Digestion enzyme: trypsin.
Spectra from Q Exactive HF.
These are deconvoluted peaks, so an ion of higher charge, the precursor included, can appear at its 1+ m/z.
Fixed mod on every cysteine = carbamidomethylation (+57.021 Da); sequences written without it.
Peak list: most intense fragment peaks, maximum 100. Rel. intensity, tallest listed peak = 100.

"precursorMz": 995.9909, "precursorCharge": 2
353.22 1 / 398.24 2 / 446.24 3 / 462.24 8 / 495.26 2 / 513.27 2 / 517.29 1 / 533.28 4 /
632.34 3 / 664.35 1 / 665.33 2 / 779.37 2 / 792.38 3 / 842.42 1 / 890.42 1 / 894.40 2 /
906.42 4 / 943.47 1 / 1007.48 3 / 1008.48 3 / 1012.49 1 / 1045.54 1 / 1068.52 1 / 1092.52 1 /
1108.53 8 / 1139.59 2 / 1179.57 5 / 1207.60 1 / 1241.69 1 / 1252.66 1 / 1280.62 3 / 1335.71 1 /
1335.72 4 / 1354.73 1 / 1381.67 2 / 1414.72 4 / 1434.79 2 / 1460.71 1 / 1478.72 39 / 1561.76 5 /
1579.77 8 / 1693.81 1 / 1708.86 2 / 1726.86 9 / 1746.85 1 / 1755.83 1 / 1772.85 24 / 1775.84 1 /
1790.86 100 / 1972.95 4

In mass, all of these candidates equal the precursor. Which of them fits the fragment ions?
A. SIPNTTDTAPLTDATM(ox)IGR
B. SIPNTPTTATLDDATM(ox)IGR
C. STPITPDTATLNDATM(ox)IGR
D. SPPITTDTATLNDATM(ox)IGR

Option B, SIPNTPTTATLDDATM(ox)IGR. Compare the matched b and y ions: 7 for A, 13 for B, 2 for C and 2 for D.

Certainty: secure, 99%
Fragment annotation:
* 495.26 = b5-H2O+
* 513.27 = b5+
* 664.35 = y6+
* 779.37 = y7+
* 894.40 = y8+
* 943.47 = y18-H2O++
* 1007.48 = y9+
* 1108.53 = y10+
* 1179.57 = y11+
* 1280.62 = y12+
* 1381.67 = y13+
* 1414.72 = y14-CH4SO+
* 1460.71 = y14-H2O+
* 1478.72 = y14+
* 1561.76 = y15-H2O+
* 1579.77 = y15+
* 1693.81 = y16+
* 1726.86 = y17-CH4SO+
* 1772.85 = y17-H2O+
* 1790.86 = y17+